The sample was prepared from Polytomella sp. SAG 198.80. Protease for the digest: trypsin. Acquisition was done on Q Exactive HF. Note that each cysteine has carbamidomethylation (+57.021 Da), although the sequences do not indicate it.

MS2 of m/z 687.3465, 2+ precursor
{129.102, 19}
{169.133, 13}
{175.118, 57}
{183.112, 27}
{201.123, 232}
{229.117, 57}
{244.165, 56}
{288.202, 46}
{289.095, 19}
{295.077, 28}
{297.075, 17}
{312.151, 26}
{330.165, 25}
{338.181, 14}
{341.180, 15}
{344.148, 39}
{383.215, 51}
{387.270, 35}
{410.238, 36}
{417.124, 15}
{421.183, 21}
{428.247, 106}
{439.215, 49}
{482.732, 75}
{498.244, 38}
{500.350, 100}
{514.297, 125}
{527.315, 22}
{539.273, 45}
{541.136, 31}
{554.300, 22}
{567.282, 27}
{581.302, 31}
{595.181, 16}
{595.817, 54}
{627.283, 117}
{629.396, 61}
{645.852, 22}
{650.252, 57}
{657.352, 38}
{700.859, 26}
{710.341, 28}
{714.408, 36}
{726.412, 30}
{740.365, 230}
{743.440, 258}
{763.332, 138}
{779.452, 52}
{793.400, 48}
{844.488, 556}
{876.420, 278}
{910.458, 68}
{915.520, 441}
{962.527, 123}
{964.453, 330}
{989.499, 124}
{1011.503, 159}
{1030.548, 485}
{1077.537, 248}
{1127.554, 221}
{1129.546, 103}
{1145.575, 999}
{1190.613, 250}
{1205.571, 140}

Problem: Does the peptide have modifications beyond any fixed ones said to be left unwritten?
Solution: No.

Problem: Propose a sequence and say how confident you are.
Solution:
#1 DLDDATNELVIR: high

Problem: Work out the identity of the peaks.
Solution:
- y1, 175.118
- a2, 201.123
- b2, 229.117
- y2, 288.202
- b3, 344.148
- y3, 387.270
- y4, 500.350
- y5, 629.396
- y6-NH3, 726.412
- y6, 743.440
- y7, 844.488
- y8, 915.520
- y9, 1030.548
- y10, 1145.575